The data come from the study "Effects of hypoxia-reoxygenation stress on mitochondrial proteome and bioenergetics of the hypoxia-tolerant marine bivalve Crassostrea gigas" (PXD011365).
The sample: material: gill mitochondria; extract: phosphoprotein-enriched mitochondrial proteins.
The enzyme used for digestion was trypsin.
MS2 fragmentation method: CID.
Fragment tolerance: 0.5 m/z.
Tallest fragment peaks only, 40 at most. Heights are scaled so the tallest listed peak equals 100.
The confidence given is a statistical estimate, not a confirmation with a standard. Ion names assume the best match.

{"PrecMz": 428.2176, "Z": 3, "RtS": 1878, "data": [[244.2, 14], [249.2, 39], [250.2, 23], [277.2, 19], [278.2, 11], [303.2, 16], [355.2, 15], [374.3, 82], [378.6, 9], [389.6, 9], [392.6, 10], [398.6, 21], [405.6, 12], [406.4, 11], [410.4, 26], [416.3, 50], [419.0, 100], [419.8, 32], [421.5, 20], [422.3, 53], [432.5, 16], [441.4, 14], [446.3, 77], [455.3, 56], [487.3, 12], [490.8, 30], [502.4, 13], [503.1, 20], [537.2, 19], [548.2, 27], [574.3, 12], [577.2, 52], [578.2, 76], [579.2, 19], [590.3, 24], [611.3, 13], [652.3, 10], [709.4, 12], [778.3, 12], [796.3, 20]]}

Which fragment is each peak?
374.3 (y3) | 446.3 (b8-H2O^2) | 455.3 (b8^2) | 422.3 (precursor-H2O^3) | 490.8 (b9^2) | 796.3 (b7) | 303.2 (y2) | 355.2 (b6^2) | 244.2 (y4^2) | 574.3 (y5) | 487.3 (y4) | 709.4 (b6)

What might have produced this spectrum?
AHLEEESIAQR
Conf.: near certain

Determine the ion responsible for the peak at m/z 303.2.
m/z 303.2 is labelled y2, which refers to the last 2 residues (QR), charge 1+.

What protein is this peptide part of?
Dolichyl-phosphate beta-glucosyltransferase (A0A8W8LEJ1), residues 216 to 226; number of other genes with the same peptide: 3.

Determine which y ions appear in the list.
y2, y3, y4 and y5.

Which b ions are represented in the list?
b6, b7, b8 and b9.